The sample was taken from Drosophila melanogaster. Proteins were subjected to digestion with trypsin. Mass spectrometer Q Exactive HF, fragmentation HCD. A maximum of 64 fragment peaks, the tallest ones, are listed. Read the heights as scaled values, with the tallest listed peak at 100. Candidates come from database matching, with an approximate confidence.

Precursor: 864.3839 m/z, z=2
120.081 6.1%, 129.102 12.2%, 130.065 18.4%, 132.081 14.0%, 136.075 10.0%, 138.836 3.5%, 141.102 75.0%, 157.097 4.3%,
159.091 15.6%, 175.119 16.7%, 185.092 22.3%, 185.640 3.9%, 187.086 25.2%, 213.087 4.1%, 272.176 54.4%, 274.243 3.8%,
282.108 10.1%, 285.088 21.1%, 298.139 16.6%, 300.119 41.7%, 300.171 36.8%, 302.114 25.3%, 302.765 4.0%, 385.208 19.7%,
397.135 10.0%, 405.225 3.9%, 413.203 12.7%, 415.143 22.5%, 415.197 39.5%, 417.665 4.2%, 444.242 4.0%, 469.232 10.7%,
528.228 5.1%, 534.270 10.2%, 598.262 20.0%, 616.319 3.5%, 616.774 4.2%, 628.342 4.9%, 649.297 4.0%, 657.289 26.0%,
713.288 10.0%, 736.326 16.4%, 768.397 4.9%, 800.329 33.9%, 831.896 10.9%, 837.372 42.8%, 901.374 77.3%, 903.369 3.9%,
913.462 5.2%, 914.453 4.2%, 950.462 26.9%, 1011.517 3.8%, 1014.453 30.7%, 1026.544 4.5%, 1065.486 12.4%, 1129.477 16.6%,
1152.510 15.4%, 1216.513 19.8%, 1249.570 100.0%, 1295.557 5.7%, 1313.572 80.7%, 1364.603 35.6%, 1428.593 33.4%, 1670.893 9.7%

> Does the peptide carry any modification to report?
Yes, the peptide bears oxidation on M12.

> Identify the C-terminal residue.
R, arginine.

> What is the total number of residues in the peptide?
A total of 14 residues.

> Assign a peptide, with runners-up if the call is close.
LWDPSDITSDEM[+15.9949]FR
Certainty: 0.99

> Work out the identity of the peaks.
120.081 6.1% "imm. F", 129.102 12.2% "?", 130.065 18.4% "?", 132.081 14.0% "?", 136.075 10.0% "?", 138.836 3.5% "?", 141.102 75.0% "?", 157.097 4.3% "internal-PS-CO",
159.091 15.6% "imm. W", 175.119 16.7% "y1", 185.092 22.3% "internal-PS", 185.640 3.9% "?", 187.086 25.2% "?", 213.087 4.1% "internal-DP", 272.176 54.4% "a2", 274.243 3.8% "?",
282.108 10.1% "internal-DPS-H2O", 285.088 21.1% "?", 298.139 16.6% "?", 300.119 41.7% "internal-DPS", 300.171 36.8% "b2", 302.114 25.3% "internal-WD", 302.765 4.0% "?", 385.208 19.7% "?",
397.135 10.0% "?", 405.225 3.9% "y3-CH4SO", 413.203 12.7% "internal-PSDI", 415.143 22.5% "internal-DPSD", 415.197 39.5% "b3", 417.665 4.2% "?", 444.242 4.0% "?", 469.232 10.7% "y3",
528.228 5.1% "?", 534.270 10.2% "y4-CH4SO", 598.262 20.0% "y4", 616.319 3.5% "?", 616.774 4.2% "?", 628.342 4.9% "?", 649.297 4.0% "y5-CH4SO", 657.289 26.0% "y11 2+",
713.288 10.0% "y5", 736.326 16.4% "y6-CH4SO", 768.397 4.9% "?", 800.329 33.9% "y6", 831.896 10.9% "?", 837.372 42.8% "y7-CH4SO", 901.374 77.3% "y7", 903.369 3.9% "?",
913.462 5.2% "?", 914.453 4.2% "?", 950.462 26.9% "y8-CH4SO", 1011.517 3.8% "?", 1014.453 30.7% "y8", 1026.544 4.5% "?", 1065.486 12.4% "y9-CH4SO", 1129.477 16.6% "y9",
1152.510 15.4% "y10-CH4SO", 1216.513 19.8% "y10", 1249.570 100.0% "y11-CH4SO", 1295.557 5.7% "y11-H2O", 1313.572 80.7% "y11", 1364.603 35.6% "y12-CH4SO", 1428.593 33.4% "y12", 1670.893 9.7% "?"

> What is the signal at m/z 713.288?
Assignment for m/z 713.288: y5, i.e. the last 5 residues (DEMFR), charge 1+.

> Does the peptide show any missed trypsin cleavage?
Missed sites: 0.